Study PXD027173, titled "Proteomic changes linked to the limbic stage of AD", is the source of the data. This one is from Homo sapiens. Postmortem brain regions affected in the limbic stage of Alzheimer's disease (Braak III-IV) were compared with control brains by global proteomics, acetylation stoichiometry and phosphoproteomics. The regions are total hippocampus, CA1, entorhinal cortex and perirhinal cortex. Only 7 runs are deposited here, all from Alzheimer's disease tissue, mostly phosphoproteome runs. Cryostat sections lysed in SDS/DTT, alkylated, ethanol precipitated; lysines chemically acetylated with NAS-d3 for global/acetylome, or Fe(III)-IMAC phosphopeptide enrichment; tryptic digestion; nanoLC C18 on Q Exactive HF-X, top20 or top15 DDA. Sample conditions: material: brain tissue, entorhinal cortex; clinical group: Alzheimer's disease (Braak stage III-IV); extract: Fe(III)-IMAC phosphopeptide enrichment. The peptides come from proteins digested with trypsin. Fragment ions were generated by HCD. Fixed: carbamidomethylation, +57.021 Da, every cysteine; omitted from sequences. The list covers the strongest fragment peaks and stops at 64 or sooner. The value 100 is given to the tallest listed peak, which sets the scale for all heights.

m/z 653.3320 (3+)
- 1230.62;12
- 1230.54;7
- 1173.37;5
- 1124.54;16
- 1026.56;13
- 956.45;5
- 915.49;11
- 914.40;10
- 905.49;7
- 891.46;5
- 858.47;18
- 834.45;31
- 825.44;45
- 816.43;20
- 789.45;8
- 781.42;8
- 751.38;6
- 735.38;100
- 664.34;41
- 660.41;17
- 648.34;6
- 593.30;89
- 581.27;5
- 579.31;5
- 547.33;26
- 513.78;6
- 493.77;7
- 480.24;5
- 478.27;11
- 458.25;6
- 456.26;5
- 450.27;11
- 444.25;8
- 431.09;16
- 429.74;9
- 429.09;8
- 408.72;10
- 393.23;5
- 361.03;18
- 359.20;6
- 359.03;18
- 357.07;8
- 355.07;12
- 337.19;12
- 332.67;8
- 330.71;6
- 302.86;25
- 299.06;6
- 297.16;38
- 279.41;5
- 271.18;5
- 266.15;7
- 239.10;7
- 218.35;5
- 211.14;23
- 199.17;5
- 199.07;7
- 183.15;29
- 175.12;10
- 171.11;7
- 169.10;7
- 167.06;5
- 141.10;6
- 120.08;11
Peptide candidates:
- PLPPAAIES(+79.97)PAVAAPAYSR [0.99]
Modifications: phosphorylation on S9
Elemental formula: C86H137N22O28P
Mass error: +1.6 ppm
Cleavages seen: 11 of 18
Source protein: Heat shock protein beta-1 (HSPB1, P04792)
Precursor neutral mass: 1956.974 Da
Residues whose order the peaks leave open: P1-L2, P3-A6, P15-S18
Peak assignments: 735.38 -> y7, 593.30 -> y5, 825.44 -> y17-H3PO4²⁺, 664.34 -> y6, 297.16 -> y5²⁺, 834.45 -> y8, 183.15 -> a2, 547.33 -> b6, 211.14 -> b2, 858.47 -> b9-H3PO4, 660.41 -> b7, 1124.54 -> b11, 1026.56 -> b11-H3PO4, 337.19 -> internal PPAA, 450.27 -> internal PPAAI, 175.12 -> y1, 332.67 -> y6²⁺, 789.45 -> b8, 171.11 -> internal AV, 169.10 -> internal PA, 905.49 -> y9, 266.15 -> internal PPA, 141.10 -> internal PA-CO, 956.45 -> b9, 579.31 -> internal PPAAIE